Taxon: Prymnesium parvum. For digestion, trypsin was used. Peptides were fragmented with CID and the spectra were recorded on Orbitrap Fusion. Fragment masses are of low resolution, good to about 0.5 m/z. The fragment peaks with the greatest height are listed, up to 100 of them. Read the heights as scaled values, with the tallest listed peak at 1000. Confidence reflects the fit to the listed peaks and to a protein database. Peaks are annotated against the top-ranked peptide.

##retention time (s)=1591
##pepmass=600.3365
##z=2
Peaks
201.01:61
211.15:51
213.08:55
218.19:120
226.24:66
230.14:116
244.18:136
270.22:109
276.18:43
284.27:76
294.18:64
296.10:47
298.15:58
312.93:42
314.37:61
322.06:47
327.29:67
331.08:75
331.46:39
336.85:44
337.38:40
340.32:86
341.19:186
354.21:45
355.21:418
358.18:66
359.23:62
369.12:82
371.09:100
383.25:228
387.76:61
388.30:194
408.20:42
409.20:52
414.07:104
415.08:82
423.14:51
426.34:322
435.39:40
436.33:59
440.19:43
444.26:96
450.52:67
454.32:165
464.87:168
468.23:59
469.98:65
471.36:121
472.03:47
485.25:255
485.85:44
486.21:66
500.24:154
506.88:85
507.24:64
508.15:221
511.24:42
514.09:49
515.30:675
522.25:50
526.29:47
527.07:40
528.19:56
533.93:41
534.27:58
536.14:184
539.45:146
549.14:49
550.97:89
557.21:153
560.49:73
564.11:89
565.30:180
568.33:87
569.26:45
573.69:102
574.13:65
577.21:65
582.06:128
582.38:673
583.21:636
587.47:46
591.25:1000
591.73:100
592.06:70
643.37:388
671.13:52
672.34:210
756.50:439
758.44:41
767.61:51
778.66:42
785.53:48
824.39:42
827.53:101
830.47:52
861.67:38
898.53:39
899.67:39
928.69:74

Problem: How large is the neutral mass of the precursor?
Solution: Multiplying (m/z − 1.00728) by 2 gives a neutral mass of 1198.658 Da.

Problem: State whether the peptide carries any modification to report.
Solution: Modifications to report: none.

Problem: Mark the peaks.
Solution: 331.08 = y3 +GVR, 515.30 = y5 +PS, 643.37 = y6 +K, 756.50 = y7 +L, 827.53 = y8 +A, 928.69 = y9 +T, 464.87 = y9++, 500.24 = y10++ +A, 536.14 = y11++ +A, 201.01 = b2 +EA, 444.26 = b5 +ATA, 557.21 = b6 +L, 355.21 = b4-H2O, 244.18 = a3, 426.34 = b5-H2O or b9-H2O++, 591.25 = precursor-H2O++

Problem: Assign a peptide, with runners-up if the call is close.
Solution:
1) EAATALKPSGVR | confident